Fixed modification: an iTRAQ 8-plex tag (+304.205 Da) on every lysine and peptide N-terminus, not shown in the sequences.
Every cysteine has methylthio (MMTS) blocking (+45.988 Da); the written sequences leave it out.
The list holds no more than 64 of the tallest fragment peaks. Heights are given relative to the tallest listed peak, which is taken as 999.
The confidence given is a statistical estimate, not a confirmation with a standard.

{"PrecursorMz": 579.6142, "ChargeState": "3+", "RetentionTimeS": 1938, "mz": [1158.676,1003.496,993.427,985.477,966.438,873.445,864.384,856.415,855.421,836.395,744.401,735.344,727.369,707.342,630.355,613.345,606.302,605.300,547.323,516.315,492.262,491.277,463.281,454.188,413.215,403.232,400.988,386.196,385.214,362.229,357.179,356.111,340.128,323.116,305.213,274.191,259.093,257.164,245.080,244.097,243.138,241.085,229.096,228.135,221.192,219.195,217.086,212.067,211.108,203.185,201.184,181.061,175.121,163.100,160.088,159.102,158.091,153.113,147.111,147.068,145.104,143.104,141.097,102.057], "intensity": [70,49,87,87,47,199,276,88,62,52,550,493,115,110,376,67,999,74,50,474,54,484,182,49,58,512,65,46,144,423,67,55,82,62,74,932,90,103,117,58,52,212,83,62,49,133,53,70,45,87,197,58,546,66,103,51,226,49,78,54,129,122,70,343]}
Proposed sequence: GEDEEENNLEVR
Est. probability: 99%
Chemical formula: C63[13C]7H113N20[15N]O30 | Error: +2.3 ppm | Intensity explained: 72% | Cleavages seen: 11 of 11 | Source protein: Dolichyl-diphosphooligosaccharide--protein glycosyltransferase subunit 1 (RPN1, P04843) | Position in protein: 90-101
Peaks accounted for: 175.121 (y1), 274.191 (y2), 403.232 (y3), 516.315 (y4), 630.355 (y5), 744.401 (y6), 873.445 (y7), 362.229 (b1), 491.277 (b2), 606.302 (b3), 735.344 (b4), 864.384 (b5), 993.427 (b6), 158.091 (y1-NH3), 257.164 (y2-NH3), 385.214 (y3-H2O), 386.196 (y3-NH3), 727.369 (y6-NH3), 855.421 (y7-H2O), 856.415 (y7-NH3), 985.477 (y8-NH3), 463.281 (a2), 836.395 (a5), 228.135 (int NL), 229.096 (int NN), 259.093 (int EE), 357.179 (int NLE), 305.213 (cleaved tag)

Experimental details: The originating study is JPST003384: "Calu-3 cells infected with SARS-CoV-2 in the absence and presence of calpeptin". Species: Homo sapiens. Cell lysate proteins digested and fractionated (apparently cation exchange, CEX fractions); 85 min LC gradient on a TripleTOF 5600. Proteolysis: trypsin. The mass spectrometer used for acquisition was TripleTOF 5600.